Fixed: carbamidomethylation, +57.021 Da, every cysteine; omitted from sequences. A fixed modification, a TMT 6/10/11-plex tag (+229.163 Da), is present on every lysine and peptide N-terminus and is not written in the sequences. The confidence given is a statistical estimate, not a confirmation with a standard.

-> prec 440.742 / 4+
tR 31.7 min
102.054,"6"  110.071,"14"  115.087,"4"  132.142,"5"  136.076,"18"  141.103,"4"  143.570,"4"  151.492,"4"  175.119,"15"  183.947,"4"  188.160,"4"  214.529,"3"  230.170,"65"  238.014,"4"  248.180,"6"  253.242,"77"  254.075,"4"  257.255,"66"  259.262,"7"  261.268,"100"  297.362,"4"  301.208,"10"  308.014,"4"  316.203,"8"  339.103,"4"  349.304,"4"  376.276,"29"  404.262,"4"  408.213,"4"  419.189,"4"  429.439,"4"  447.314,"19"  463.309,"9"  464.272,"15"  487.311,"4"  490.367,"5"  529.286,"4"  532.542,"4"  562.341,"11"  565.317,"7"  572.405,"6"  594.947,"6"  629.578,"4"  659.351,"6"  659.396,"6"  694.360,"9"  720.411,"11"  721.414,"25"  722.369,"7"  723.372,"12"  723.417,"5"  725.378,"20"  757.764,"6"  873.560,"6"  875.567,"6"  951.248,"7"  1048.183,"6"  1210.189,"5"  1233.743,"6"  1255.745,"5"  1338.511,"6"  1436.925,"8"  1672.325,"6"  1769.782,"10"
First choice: AYTEHRNPDAK
Confidence: confident
PTMs: only the fixed ones
Molecular formula: C71[13C]8H124N20[15N]2O23
Explained intensity: 27%
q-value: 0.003
Assignments:
102.054,"6" [immonium E]  110.071,"14" [immonium H]  115.087,"4" [?]  132.142,"5" [?]  136.076,"18" [immonium Y]  141.103,"4" [?]  143.570,"4" [?]  151.492,"4" [?]  175.119,"15" [?]  183.947,"4" [?]  188.160,"4" [?]  214.529,"3" [?]  230.170,"65" [tag ion]  238.014,"4" [?]  248.180,"6" [?]  253.242,"77" [?]  254.075,"4" [?]  257.255,"66" [?]  259.262,"7" [?]  261.268,"100" [?]  297.362,"4" [?]  301.208,"10" [b1]  308.014,"4" [?]  316.203,"8" [?]  339.103,"4" [?]  349.304,"4" [?]  376.276,"29" [y1]  404.262,"4" [?]  408.213,"4" [?]  419.189,"4" [?]  429.439,"4" [?]  447.314,"19" [y2]  463.309,"9" [?]  464.272,"15" [b2]  487.311,"4" [?]  490.367,"5" [?]  529.286,"4" [?]  532.542,"4" [?]  562.341,"11" [y3]  565.317,"7" [b3]  572.405,"6" [?]  594.947,"6" [?]  629.578,"4" [?]  659.351,"6" [?]  659.396,"6" [y4]  694.360,"9" [b4]  720.411,"11" [?]  721.414,"25" [?]  722.369,"7" [?]  723.372,"12" [?]  723.417,"5" [?]  725.378,"20" [?]  757.764,"6" [?]  873.560,"6" [?]  875.567,"6" [?]  951.248,"7" [?]  1048.183,"6" [?]  1210.189,"5" [?]  1233.743,"6" [?]  1255.745,"5" [?]  1338.511,"6" [?]  1436.925,"8" [?]  1672.325,"6" [?]  1769.782,"10" [?]

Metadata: Biological source: Mytilus galloprovincialis. Experimental condition: run type: fraction series; material: gills; mixed conditions: control, solvent control (acetone) and TDCPP 10 µg/L at 7 and 28 days; extract: high pH reversed-phase peptide fraction; fraction: fraction 3. The sample was digested using trypsin. The instrument used was LTQ Orbitrap Elite.